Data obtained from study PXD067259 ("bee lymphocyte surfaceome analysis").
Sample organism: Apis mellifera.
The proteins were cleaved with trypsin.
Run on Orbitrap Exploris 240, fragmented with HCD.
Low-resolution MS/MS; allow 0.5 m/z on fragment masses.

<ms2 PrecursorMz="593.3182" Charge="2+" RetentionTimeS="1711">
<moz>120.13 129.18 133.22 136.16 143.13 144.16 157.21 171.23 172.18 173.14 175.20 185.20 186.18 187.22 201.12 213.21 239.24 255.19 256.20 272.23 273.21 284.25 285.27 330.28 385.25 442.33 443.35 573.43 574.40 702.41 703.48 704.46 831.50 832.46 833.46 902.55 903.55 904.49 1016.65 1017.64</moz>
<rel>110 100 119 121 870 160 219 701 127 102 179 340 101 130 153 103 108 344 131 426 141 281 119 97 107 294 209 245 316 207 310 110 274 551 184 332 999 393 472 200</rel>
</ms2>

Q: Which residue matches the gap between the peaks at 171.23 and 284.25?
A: The match is leucine or isoleucine (L/I): gap 113.02, residue mass 113.08.

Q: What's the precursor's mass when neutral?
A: 1184.622 Da, calculated as (m/z − 1.00728) × 2.

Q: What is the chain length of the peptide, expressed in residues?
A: It contains 11 residues.

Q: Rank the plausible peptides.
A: AVIAEEMGLPR
Estimated probability: 99%

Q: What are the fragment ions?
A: {"a2": 143.13, "y1-H2O": 157.21, "b2": 171.23, "y1": 175.20, "y2-NH3": 255.19, "y2": 272.23, "b3": 284.25, "y3": 385.25, "y4": 442.33, "y5": 573.43, "y6": 702.41, "y7": 831.50, "y8": 902.55}